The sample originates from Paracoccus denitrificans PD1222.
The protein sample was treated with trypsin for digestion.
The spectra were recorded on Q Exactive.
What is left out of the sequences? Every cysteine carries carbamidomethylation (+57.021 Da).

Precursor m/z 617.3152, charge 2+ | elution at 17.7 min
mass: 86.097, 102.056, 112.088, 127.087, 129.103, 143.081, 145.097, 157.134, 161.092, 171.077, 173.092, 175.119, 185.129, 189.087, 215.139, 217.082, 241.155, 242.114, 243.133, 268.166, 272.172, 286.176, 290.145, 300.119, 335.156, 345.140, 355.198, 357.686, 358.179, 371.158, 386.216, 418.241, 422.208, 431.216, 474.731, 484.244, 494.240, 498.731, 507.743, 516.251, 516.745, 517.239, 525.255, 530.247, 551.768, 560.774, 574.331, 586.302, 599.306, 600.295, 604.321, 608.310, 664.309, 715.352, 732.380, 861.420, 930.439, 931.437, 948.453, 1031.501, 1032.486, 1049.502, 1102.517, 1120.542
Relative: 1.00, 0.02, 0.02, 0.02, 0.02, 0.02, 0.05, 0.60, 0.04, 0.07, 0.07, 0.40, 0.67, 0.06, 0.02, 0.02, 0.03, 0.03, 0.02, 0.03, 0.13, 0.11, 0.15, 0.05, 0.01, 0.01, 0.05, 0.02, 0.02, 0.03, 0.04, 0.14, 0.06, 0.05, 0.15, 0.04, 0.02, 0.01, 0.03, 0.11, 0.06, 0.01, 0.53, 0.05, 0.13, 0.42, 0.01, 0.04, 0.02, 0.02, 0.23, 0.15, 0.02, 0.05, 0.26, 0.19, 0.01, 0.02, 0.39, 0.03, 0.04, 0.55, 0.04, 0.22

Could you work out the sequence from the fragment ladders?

The neutral mass of the precursor (m/z 617.3152, 2+) is 1232.616 Da.

y ions in order from the C-terminus, measured from water plus a proton (19.018):
y1 175.119: +156.101 = R
y2 290.145: +115.026 = D
y3 418.241: +128.096 = K
y4 604.321: +186.080 = W
y5 732.380: +128.059 = Q
y6 861.420: +129.040 = E
y7 948.453: +87.033 = S
y8 1049.502: +101.049 = T
y9 1120.542: +71.040 = A
The last y ion falls 113.08 short of MH+, which corresponds to L/I

Reading the b ions from the N-terminus, with a proton (1.007) as the start:
b2 185.129: +184.122 = perhaps A + L/I (order unknown)
b3 286.176: +101.047 = T

The peptide that matches is IATSEQWKDR, with a calculated mass of 1232.615 Da. The masses do not tell L from I, so that choice is not read from the ladders.

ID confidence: 0.99
Assignments:
immonium L/I: 86.097
immonium E: 102.056
immonium R-NH3: 112.088
int. AT-CO: 145.097
a2: 157.134
int. TS-CO: 161.092
int. TS-H2O: 171.077
int. AT: 173.092
y1: 175.119
b2: 185.129
int. TS: 189.087
int. SE: 217.082
b3-H2O: 268.166
b3: 286.176
y2: 290.145
int. SEQ: 345.140
b4-H2O: 355.198
y5-H2O^2: 357.686
y5-NH3^2: 358.179
y3: 418.241
y6-H2O^2: 422.208
y6^2: 431.216
y7^2: 474.731
b5-H2O: 484.244
y8-H2O^2: 516.251
y8-NH3^2: 516.745
y8^2: 525.255
y9-H2O^2: 551.768
y9^2: 560.774
y4: 604.321
precursor-H2O^2: 608.310
y5-NH3: 715.352
y5: 732.380
y6: 861.420
y7-H2O: 930.439
y7-H2O iso1: 931.437
y7: 948.453
y8-H2O: 1031.501
y8: 1049.502
y9: 1120.542